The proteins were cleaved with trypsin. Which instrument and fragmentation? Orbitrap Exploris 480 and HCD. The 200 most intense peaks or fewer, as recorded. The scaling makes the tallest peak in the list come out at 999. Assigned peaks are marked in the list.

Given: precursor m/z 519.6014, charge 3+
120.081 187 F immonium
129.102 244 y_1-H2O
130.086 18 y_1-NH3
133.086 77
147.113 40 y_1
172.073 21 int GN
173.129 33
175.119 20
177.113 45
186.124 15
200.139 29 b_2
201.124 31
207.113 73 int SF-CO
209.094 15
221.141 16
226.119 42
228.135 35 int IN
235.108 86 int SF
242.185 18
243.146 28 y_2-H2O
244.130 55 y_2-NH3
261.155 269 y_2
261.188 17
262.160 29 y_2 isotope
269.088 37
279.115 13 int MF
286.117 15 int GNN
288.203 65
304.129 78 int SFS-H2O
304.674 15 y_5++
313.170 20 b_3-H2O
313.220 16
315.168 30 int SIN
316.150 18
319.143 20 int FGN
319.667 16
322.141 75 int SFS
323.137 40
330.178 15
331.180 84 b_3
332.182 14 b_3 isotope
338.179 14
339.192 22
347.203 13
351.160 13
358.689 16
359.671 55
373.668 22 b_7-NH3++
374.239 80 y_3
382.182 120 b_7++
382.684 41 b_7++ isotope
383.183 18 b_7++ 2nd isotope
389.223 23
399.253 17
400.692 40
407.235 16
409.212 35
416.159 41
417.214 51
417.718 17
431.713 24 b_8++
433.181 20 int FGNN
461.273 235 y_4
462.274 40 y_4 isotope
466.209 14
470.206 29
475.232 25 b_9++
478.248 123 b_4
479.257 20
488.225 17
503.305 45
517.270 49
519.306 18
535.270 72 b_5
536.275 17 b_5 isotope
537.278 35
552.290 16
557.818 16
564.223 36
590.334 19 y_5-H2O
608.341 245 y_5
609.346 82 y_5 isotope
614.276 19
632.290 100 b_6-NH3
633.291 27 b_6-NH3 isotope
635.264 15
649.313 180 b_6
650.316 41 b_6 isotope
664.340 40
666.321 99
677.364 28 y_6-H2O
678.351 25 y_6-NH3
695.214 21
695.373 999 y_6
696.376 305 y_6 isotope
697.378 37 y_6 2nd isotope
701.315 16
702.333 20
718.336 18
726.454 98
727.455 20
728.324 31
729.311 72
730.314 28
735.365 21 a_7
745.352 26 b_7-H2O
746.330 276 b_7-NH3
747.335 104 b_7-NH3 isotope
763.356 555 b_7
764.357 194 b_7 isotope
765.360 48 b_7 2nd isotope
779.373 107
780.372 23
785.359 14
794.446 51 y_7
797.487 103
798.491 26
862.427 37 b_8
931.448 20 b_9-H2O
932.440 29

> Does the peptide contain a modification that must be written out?
No, none.

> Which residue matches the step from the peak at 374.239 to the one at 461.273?
The gap amounts to 87.034; the matching residue is serine (S) at residue mass 87.032.

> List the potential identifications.
KAMFGNNVSFSINK
Estimated probability: 0.99
Competing matches: -
Further peaks fit a co-eluting peptide: SLHAQEIDFNDIR/3 at m/z 519.93, with y_1 175.119, b_2 201.124, y_2 288.203, y_4 517.270, b_5 537.278, y_5 664.340, b_6 666.321, y_6 779.373